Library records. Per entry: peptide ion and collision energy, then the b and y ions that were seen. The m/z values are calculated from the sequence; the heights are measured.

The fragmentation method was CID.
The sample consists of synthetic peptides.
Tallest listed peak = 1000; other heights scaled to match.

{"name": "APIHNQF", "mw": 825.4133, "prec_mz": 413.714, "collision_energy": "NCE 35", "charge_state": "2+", "Mz": [166.086,169.097,267.145,282.181,294.145,329.669,331.174,378.195,408.188,419.240,533.283,545.247,658.331,661.342,755.383], "ab": [512,95,36,48,48,48,619,1000,107,48,155,155,250,774,48], "annotation": ["y1+","b2+","b5++","b3+","y2+","y5++","b6++","y6++","y3+","b4+","b5+","y4+","y5+","b6+","y6+"]}

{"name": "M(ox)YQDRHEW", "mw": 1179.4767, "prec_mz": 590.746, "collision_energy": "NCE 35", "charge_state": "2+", "Mz": [205.097,311.106,334.140,424.179,435.696,439.165,471.199,488.701,517.228,554.192,627.300,710.293,742.327,847.352,870.385,976.394], "ab": [37,37,19,204,19,56,37,1000,74,148,167,93,93,296,93,56], "annotation": ["y1+","b2+","y2+","b6++","y6++","b3+","y3+","b7++","y7++","b4+","y4+","b5+","y5+","b6+","y6+","b7+"]}

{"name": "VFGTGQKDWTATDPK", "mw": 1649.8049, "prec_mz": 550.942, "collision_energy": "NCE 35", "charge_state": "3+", "Mz": [244.166,247.144,405.213,417.211,460.240,510.251,531.277,560.775,590.293,596.293,623.807,632.325,646.817,674.331,702.841,704.331,718.388,752.857,776.376,818.404,833.415,1019.495], "ab": [330,80,20,10,30,40,100,20,10,40,40,60,20,40,860,1000,10,20,110,10,10,20], "annotation": ["y2+","b2+","b4+","b8++","y4+","b9++","y5+","b10++","b6+","b11++","y11++","y6+","b12++","y12++","y13++","b13++","b7+","b14++","y14++","y7+","b8+","b9+"]}

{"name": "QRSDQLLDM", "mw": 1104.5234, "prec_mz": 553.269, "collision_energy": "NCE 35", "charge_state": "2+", "Mz": [265.085,285.167,364.688,378.169,421.230,478.743,487.226,489.240,491.253,615.284,619.312,728.369,821.371,841.453,956.480], "ab": [720,30,60,100,160,1000,110,30,80,100,20,260,20,950,140], "annotation": ["y2+","b2+","b6++","y3+","b7++","b8++","b4+","y8++","y4+","b5+","y5+","b6+","y7+","b7+","b8+"]}

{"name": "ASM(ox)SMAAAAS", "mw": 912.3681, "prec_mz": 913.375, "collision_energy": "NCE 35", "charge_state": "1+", "Mz": [524.184,595.221,666.259,737.296,808.333], "ab": [20,60,100,490,1000], "annotation": ["b5+","b6+","b7+","b8+","b9+"]}

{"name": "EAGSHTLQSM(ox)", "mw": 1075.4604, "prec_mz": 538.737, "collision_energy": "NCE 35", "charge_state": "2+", "Mz": [166.053,201.087,253.085,292.127,348.669,381.144,410.187,438.698,456.215,474.216,482.199,494.228,583.247,595.276,696.331,732.334,824.390,876.388,911.422], "ab": [618,36,1000,36,36,618,36,146,691,291,964,109,91,927,291,36,909,109,818], "annotation": ["y1+","b2+","y2+","b6++","b7++","y3+","y7++","y8++","b9++","y9++","b5+","y4+","b6+","y5+","b7+","y6+","b8+","y8+","b9+"]}

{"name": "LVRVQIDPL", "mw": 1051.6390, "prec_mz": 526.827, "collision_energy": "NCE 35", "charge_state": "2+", "Mz": [213.160,229.155,344.182,369.261,412.753,420.751,457.266,461.279,468.329,470.285,585.324,596.388,684.393,709.472,824.499,840.494,921.552], "ab": [30,510,230,60,40,20,30,190,50,50,20,90,60,350,1000,60,20], "annotation": ["b2+","y2+","y3+","b3+","b7++","y7++","y4+","b8++","b4+","y8++","y5+","b5+","y6+","b6+","b7+","y7+","b8+"]}

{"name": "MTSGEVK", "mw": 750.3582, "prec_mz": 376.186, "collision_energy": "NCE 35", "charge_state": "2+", "Mz": [147.113,216.626,233.095,246.181,310.666,320.127,432.245,506.192,519.277,605.260,620.325], "ab": [40,40,450,230,10,30,60,140,1000,30,590], "annotation": ["y1+","y4++","b2+","y2+","y6++","b3+","y4+","b5+","y5+","b6+","y6+"]}